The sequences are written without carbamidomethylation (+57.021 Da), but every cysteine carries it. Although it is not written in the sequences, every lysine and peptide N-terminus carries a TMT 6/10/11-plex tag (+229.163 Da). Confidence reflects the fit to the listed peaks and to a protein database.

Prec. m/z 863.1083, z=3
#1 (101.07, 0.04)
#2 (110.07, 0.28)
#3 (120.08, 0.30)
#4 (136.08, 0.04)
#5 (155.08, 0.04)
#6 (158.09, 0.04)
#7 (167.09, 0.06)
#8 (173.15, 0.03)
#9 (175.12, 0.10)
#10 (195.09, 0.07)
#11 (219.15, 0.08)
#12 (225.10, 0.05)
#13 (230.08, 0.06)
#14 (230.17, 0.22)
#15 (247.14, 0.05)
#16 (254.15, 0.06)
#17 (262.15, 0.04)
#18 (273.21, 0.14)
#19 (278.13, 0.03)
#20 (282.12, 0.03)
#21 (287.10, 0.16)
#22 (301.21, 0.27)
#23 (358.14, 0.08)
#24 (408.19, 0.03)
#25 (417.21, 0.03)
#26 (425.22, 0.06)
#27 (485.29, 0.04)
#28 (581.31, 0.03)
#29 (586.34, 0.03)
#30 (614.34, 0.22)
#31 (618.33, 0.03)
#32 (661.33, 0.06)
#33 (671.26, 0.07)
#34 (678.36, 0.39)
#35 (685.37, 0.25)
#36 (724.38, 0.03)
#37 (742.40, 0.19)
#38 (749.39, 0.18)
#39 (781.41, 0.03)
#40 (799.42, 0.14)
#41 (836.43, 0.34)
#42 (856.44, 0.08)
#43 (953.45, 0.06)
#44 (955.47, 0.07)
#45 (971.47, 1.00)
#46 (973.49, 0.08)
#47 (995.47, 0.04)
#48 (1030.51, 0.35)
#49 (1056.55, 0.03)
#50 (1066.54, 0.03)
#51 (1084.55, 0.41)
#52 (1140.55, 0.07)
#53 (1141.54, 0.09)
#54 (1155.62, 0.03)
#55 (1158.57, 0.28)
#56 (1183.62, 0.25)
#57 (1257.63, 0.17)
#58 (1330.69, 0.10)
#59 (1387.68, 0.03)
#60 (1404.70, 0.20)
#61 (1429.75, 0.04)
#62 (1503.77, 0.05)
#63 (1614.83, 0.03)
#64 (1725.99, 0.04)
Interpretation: APSEAGGGDLVFVQGHSAPGVYSR
Certainty: high
PTMs: only the fixed ones
Chemical formula: C111[13C]4H176N31[15N]O36
Mass error: +0.0 ppm
Bonds covered: 21 of 23
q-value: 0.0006
Source protein: Pyruvate dehydrogenase E1 component (pdhA, Q59097)
Protein positions: 134-157
Residues the ladder does not order: P2-S3, G20-V21
Assignments: 101.07 -> Imm-Q, 110.07 -> Imm-H, 120.08 -> Imm-F, 136.08 -> Imm-Y, 155.08 -> PG internal, 158.09 -> y1-NH3, 167.09 -> GH-CO internal, 175.12 -> y1, 195.09 -> GH internal, 219.15 -> VF-CO internal, 225.10 -> HS internal, 230.08 -> GGD internal, 230.17 -> tag ion, 247.14 -> VF internal, 254.15 -> PGV internal, 262.15 -> y2, 273.21 -> a1, 282.12 -> GHS internal, 287.10 -> GGGD internal, 301.21 -> b1, 408.19 -> y3-NH3, 417.21 -> PGVY internal, 425.22 -> y3, 485.29 -> b3, 581.31 -> y5, 586.34 -> a4, 614.34 -> b4, 661.33 -> y6-NH3, 678.36 -> y6, 685.37 -> b5, 724.38 -> b6-H2O, 742.40 -> b6, 749.39 -> y7, 781.41 -> b7-H2O, 799.42 -> b7, 836.43 -> y8, 856.44 -> b8, 953.45 -> b9-H2O, 971.47 -> b9, 973.49 -> y9, 1030.51 -> y10, 1056.55 -> a10, 1066.54 -> b10-H2O, 1084.55 -> b10, 1140.55 -> y11-H2O, 1141.54 -> y11-NH3, 1155.62 -> a11, 1158.57 -> y11, 1183.62 -> b11, 1257.63 -> y12, 1330.69 -> b12, 1387.68 -> y13-NH3, 1404.70 -> y13, 1429.75 -> b13, 1503.77 -> y14, 1614.83 -> b15

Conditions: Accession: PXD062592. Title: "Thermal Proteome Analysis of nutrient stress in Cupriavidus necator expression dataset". The analysed material came from Cupriavidus necator H16. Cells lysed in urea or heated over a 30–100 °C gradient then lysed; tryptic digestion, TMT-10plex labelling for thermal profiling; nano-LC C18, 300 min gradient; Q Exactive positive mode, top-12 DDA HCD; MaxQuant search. The sample: strain: H16; material: cells. The proteins underwent trypsin digestion. Acquired on Q Exactive. Processing: isotope clusters collapsed and converted to charge 1; other peaks left as measured.